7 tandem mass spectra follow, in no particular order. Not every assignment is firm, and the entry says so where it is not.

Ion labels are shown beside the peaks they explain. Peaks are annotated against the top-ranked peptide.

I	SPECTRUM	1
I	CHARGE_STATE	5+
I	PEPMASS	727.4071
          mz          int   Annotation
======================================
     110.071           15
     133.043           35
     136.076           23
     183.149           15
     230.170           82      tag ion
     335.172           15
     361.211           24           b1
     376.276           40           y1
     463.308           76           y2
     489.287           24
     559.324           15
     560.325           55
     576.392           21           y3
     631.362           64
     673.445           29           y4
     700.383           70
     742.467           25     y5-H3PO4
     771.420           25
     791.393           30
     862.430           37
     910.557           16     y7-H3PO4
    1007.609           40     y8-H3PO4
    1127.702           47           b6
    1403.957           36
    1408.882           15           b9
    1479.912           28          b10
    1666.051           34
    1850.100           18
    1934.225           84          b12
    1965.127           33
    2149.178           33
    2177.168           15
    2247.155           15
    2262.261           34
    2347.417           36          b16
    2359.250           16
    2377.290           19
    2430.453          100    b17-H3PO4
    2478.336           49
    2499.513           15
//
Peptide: (tmt)-MPLAQK(tmt)PALAPK(tmt)PTSQT(ph)PPAS(ph)PLSK(tmt)
Confidence: tentative, 60%
Could also be: (tmt)-MPLAQK(tmt)PALAPK(tmt)PTS(ph)QTPPAS(ph)PLSK(tmt), doubtful, 25%; (tmt)-MPLAQK(tmt)PALAPK(tmt)PT(ph)SQTPPAS(ph)PLSK(tmt), doubtful, 15%
Taxon: Homo sapiens
Measured neutral mass: 3631.999 Da

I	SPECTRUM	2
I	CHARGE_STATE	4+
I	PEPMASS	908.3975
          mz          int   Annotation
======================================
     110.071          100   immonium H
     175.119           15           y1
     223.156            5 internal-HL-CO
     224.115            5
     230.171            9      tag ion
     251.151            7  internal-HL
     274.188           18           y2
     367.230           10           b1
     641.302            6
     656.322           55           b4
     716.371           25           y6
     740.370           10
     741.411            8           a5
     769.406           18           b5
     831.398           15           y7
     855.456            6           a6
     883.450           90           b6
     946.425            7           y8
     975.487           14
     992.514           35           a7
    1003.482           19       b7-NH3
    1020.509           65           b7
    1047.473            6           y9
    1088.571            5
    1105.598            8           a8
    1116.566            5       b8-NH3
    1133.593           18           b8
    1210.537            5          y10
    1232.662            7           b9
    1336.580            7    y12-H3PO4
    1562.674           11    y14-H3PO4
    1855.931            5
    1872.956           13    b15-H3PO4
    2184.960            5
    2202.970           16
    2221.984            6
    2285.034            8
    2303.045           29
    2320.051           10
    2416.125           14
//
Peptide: (tmt)-HSSDINHLVTQGRES(ph)PEGS(ph)YTDDANQEVR
Confidence: fairly confident, 85%
Could also be: (tmt)-HSSDINHLVT(ph)QGRESPEGS(ph)YTDDANQEVR, doubtful, 10%
Error: -0.4 ppm
Taxon: Homo sapiens
Measured neutral mass: 3629.561 Da
Order taken from the database: S2-D4, T10-S19, A24-E27

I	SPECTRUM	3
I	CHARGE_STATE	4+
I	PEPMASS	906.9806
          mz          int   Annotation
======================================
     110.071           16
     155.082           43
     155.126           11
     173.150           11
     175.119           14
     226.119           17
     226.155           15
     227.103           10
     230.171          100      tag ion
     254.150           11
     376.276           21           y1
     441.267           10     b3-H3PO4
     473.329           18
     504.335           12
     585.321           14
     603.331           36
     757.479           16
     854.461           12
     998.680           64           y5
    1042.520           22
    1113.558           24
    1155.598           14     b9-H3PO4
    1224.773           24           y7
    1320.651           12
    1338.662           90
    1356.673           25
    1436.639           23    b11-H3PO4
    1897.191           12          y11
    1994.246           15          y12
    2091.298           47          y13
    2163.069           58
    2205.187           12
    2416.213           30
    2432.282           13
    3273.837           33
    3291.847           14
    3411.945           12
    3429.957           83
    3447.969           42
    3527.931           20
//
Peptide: (tmt)-AAS(ph)SDQLRDNS(ph)PPPAFK(tmt)PEPPK(tmt)AK(tmt)
Confidence: leaning, 70%
Could also be: (tmt)-AASS(ph)DQLRDNS(ph)PPPAFK(tmt)PEPPK(tmt)AK(tmt), doubtful, 15%
Taxon: Homo sapiens
Measured neutral mass: 3623.893 Da

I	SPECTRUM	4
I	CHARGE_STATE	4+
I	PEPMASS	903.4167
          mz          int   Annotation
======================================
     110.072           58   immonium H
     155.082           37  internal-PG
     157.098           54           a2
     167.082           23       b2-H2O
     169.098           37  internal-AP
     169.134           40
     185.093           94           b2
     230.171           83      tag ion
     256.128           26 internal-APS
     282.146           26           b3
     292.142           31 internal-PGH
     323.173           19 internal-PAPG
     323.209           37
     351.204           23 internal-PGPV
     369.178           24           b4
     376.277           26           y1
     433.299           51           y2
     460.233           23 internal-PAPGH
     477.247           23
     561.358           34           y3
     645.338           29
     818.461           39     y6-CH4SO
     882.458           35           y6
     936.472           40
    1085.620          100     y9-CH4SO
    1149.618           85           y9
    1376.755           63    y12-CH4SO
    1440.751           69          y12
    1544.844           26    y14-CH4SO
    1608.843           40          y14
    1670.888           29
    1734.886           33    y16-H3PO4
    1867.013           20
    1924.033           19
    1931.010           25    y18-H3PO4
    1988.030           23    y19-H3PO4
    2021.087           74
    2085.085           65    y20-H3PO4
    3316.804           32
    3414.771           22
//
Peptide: (ac)-AAPSPSGGGGSGGGSGSGTPGPVGS(ph)PAPGHPAVSSM(ox)QGK(tmt)
Confidence: leaning, 70%
Could also be: (ac)-AAPSPSGGGGSGGGSGSGT(ph)PGPVGSPAPGHPAVSSM(ox)QGK(tmt), doubtful, 10%; anything else, doubtful, 20%
Measured neutral mass: 3609.638 Da

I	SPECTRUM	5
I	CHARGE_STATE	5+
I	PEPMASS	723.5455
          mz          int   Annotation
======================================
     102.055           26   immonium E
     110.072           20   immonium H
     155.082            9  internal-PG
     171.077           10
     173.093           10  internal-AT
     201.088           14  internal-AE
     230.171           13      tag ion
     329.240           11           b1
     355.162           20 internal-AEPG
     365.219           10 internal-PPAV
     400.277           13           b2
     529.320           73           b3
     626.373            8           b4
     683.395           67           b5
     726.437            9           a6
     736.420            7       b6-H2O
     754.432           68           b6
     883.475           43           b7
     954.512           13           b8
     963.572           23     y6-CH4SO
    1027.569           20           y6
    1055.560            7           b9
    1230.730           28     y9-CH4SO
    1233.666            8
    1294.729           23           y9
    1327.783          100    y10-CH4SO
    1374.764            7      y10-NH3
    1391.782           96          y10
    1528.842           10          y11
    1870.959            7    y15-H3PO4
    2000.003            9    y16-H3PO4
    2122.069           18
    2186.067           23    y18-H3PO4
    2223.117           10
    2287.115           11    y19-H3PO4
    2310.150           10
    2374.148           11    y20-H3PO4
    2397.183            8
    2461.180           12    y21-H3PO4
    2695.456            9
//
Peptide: (tmt)-VAEPGAEATSSTGEES(ph)GSEHPPAVPM(ox)HNK(tmt)R
Confidence: tentative, 45%
Could also be: (tmt)-VAEPGAEATSSTGEESGS(ph)EHPPAVPM(ox)HNK(tmt)R, tentative, 40%; anything else, doubtful, 15%
Taxon: Homo sapiens
Measured neutral mass: 3612.691 Da

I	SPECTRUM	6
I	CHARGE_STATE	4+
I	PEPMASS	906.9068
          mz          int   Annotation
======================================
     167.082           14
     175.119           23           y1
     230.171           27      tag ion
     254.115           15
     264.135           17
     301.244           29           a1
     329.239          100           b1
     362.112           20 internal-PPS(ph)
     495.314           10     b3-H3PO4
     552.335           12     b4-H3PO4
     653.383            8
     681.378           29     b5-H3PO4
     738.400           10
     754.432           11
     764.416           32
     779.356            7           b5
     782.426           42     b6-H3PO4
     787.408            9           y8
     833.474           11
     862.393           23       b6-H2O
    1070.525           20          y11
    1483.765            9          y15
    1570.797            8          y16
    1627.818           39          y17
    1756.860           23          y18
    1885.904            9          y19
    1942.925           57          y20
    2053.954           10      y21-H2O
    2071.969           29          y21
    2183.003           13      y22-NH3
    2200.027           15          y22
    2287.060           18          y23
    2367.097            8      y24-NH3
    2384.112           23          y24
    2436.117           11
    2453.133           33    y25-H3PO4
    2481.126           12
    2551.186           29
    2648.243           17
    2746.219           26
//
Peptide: (tmt)-VPS(ph)GETPPS(ph)PSQEGEEGSGLSRPGEAGLGGQER
Confidence: fairly confident, 95%
Could also be: n/a
Error: -0.0 ppm
Taxon: Homo sapiens
Measured neutral mass: 3623.598 Da
Order taken from the database: P2-E5, T6-S9, G19-R22, P23-E25, A26-E32

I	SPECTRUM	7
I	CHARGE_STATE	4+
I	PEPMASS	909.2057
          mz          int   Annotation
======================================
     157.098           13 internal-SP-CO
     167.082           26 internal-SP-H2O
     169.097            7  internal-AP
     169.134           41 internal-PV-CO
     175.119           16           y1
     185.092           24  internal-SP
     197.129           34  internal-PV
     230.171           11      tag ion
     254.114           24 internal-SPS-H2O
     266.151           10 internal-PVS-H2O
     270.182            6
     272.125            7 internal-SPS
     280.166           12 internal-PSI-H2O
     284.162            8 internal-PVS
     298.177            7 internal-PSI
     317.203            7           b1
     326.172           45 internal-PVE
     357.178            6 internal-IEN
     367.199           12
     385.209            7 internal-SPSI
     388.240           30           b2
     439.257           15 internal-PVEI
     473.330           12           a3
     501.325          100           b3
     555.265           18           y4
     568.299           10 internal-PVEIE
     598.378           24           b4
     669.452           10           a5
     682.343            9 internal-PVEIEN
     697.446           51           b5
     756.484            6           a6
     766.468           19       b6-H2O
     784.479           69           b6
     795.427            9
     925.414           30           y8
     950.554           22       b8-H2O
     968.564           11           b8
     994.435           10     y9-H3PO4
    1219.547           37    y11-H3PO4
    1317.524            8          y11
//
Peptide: (tmt)-SALPVSPSISSAPVPVEIENLPQS(ph)PGTDQHDR
Confidence: fairly confident, 90%
Could also be: n/a
Error: +0.3 ppm
Taxon: Homo sapiens
Measured neutral mass: 3632.794 Da
Order taken from the database: P7-S8, I9-L21, P22-S24, P25-D28, Q29-D31

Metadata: The sample analysed here came from Homo sapiens. Recorded for this sample: strain: iPSC line with NKX2-1 GFP and SFTPC tdTomato reporters; material: iPSC-derived alveolar epithelial type 2 cells; genotype: doxycycline-inducible KRAS G12D in AAVS1; extract: phosphopeptide enrichment; tmt mix: doxycycline vs vehicle. The protease here was trypsin. Measurements were performed with Q Exactive HF-X as the instrument. Charge deconvolution was applied to those fragments whose charge was readable.